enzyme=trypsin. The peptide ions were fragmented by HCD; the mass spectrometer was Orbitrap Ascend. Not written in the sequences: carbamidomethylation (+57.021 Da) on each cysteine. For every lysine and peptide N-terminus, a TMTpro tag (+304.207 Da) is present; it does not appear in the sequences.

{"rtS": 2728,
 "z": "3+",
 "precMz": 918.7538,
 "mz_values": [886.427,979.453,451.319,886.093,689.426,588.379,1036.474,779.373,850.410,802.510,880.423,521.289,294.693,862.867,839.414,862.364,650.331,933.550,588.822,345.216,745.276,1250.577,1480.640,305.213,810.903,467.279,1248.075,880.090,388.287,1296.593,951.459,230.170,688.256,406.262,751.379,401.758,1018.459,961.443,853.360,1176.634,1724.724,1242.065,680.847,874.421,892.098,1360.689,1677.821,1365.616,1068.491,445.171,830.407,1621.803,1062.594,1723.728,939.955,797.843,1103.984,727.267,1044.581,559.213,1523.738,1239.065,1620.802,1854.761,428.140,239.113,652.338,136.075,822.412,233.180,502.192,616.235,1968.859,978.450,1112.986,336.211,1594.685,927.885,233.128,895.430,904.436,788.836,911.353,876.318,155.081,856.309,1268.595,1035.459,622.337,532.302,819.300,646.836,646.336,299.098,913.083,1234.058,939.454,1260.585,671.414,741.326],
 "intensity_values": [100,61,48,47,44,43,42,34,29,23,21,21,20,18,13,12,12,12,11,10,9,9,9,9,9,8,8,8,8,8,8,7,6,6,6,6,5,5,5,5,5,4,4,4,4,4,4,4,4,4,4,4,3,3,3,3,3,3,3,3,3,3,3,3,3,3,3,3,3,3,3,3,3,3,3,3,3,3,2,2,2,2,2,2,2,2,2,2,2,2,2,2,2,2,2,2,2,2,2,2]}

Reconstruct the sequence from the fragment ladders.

In neutral form, the 3+ precursor at m/z 918.7538 has a mass of 2753.240 Da.

Reading from the C-terminal end, the y series starts at water plus a proton (19.018):
y1 451.319: +432.301 = K(+304.21)
y2 588.379: +137.060 = H
y3 689.426: +101.047 = T
y4 802.510: +113.084 = L/I
y5 933.550: +131.040 = M
y6 1062.594: +129.044 = E
y7 1176.634: +114.040 = N
From the last y ion to the intact peptide (MH+): 1577.61 = a gap (residues unknown)

b ions read from the N-terminal end; the starting point is a proton (1.007):
b1 406.262: +405.255 = T with the terminal +304.21
b2 521.289: +115.027 = D
b3 650.331: +129.042 = E
b4 779.373: +129.042 = E
b5 850.410: +71.037 = A
b6 979.453: +129.043 = E
b7 1036.474: +57.021 = G
b9 1296.593: +260.119 = perhaps L/I + M(+15.99), or P + Y (order unknown)

The complement of y 1176.634 lies 282.03 from b 1296.593: a gap (residues unknown)

Sequence with mass gaps: TDEEAEG<260.119><282.03>NEMLTHK. Read L as L or I.

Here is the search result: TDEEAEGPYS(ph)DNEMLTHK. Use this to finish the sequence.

Gap 260.119 -> PY (260.116)
Gap 282.03 -> S(ph)D (282.025)
Peptide mass: 2753.239 Da (calculated).

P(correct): 99%
Explained peaks: immonium Y = 136.075, int GP = 155.081, int TH = 239.113, y2^2+ = 294.693, cleaved tag = 305.213, y3-18^2+ = 336.211, y3^2+ = 345.216, y4^2+ = 401.758, b1 = 406.262, y1 = 451.319, y5^2+ = 467.279, b2 = 521.289, y2 = 588.379, y7^2+ = 588.822, a3 = 622.337, y8^2+ = 646.336, y8^2+ iso1 = 646.836, b3 = 650.331, y3-18 = 671.414, y9-98^2+ = 680.847, y3 = 689.426, a4 = 751.379, b4 = 779.373, y4 = 802.510, y11-98^2+ = 810.903, a5 = 822.412, y12-98^2+ = 839.414, b5 = 850.410, p-98^3+ = 886.093, p-98^3+ iso1 = 886.427, p-17^3+ = 913.083, y5 = 933.550, y14-98^2+ = 939.454, y14-98^2+ iso1 = 939.955, a6 = 951.459, b6-18 = 961.443, b6 = 979.453, b7-18 = 1018.459, b7 = 1036.474, y6-18 = 1044.581, y6 = 1062.594, y16-98^2+ = 1068.491, y7 = 1176.634, a9 = 1268.595, b9 = 1296.593, y9-98 = 1360.689, b10-98 = 1365.616, b11-98 = 1480.640, y10-98 = 1523.738, b12-98 = 1594.685, y11-98 = 1620.802, y11-98 iso1 = 1621.803, y12-98 = 1677.821, b13-98 = 1723.728, b13-98 iso1 = 1724.724, b14-98 = 1854.761